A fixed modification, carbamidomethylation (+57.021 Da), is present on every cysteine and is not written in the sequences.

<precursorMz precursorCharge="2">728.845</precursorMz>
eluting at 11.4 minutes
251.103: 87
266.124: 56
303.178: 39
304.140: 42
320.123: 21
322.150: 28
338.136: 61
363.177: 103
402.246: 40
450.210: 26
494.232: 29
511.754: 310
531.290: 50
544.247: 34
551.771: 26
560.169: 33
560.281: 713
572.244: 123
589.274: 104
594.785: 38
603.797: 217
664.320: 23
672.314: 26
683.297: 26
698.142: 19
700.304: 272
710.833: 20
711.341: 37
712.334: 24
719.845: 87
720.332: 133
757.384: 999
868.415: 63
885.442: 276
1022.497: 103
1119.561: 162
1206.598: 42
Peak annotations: 251.103: b2 | 266.124: int(HQ) | 304.140: int(SPH-H2O) | 320.123: b3-H2O | 322.150: int(SPH) | 338.136: b3 | 363.177: int(PHQ) | 402.246: y3 | 450.210: int(SPHQ) | 511.754: y8^2 | 531.290: y4 | 551.771: y9-NH3^2 | 560.281: y9^2 | 572.244: b5 | 589.274: int(PHQPE) | 594.785: y10-H2O^2 | 603.797: y10^2 | 672.314: a6 | 700.304: b6 | 719.845: precursor-H2O^2 | 720.332: precursor-NH3^2 | 757.384: y6 | 868.415: y7-NH3 | 885.442: y7 | 1022.497: y8 | 1119.561: y9 | 1206.598: y10
Peptide call: SYSPHQPEEINR, secure, 99%
Modified residues: none | Monoisotopic mass: 1455.6743 Da | Bond coverage: 7 of 11 | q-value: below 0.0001 | Protein: UDP-N-acetylglucosamine 2-epimerase (MXAN_1101, Q1DDB2) | Location: 124-135 | Organism: Myxococcus xanthus | Observed mass: 1455.675 Da | Residues the ladder does not order: S1-Y2, P7-E8, I10-R12

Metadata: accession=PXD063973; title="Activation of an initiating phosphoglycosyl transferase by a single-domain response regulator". Sample origin: Myxococcus xanthus DK 1622. The sample: strain: DK1622 background; material: cells. Proteins were cut into peptides with trypsin. The fragmentation method was HCD, and the measurements were made on Orbitrap Exploris 480.